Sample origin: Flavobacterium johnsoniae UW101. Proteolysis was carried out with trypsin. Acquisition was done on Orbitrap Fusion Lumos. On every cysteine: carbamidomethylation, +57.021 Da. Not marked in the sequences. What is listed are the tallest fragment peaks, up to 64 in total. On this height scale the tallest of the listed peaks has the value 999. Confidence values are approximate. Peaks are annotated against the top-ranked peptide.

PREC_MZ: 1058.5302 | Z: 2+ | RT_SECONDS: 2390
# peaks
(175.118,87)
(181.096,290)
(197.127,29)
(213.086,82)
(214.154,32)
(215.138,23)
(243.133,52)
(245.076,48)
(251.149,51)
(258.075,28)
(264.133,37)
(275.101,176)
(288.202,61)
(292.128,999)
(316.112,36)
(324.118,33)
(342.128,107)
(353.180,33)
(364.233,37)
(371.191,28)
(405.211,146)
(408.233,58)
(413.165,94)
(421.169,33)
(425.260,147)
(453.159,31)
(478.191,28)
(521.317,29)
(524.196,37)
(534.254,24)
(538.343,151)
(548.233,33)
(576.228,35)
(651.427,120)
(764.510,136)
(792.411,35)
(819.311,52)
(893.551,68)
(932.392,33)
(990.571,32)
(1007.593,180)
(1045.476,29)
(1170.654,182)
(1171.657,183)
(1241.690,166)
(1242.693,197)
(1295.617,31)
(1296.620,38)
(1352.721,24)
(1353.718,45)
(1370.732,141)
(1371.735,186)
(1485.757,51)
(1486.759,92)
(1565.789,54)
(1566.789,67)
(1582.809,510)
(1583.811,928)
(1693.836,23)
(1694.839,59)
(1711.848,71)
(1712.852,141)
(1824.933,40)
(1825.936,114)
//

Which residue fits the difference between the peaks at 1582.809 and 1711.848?
The residue mass of glutamate (E) is 129.043, which matches the gap of 129.039.

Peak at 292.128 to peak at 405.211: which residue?
The residue matching the gap of 113.083 is leucine or isoleucine (L/I), residue mass 113.084.

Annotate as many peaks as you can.
175.118 y1, 213.086 internal PD, 215.138 internal IE-28, 243.133 internal IE, 245.076 internal DE, 251.149 internal LH, 264.133 a2, 275.101 b2-17, 288.202 y2, 292.128 b2, 316.112 internal DEA, 324.118 internal EPD-18, 342.128 internal EPD, 353.180 internal QIE-18, 364.233 internal ILH, 371.191 internal QIE, 405.211 b3, 408.233 y3-17, 413.165 internal PDEA, 425.260 y3, 478.191 internal EAYN, 521.317 y4-17, 534.254 b4, 538.343 y4, 576.228 internal PDEAY, 651.427 y5, 764.510 y6, 893.551 y7, 990.571 y8-17, 1007.593 y8, 1170.654 y9, 1171.657 y9+i, 1241.690 y10, 1242.693 y10+i, 1352.721 y11-18, 1353.718 y11-17, 1370.732 y11, 1371.735 y11+i, 1485.757 y12, 1565.789 y13-17, 1566.789 y13-17+i, 1582.809 y13, 1583.811 y13+i, 1693.836 y14-18, 1694.839 y14-17, 1711.848 y14, 1712.852 y14+i, 1824.933 y15

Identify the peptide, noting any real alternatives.
YQIEPDEAYNEIILHIR
Est. probability: 99%

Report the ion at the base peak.
Ion: b2. m/z: 292.128. Corresponds to the first 2 residues (YQ), charge 1+.

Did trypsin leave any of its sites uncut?
No site was missed.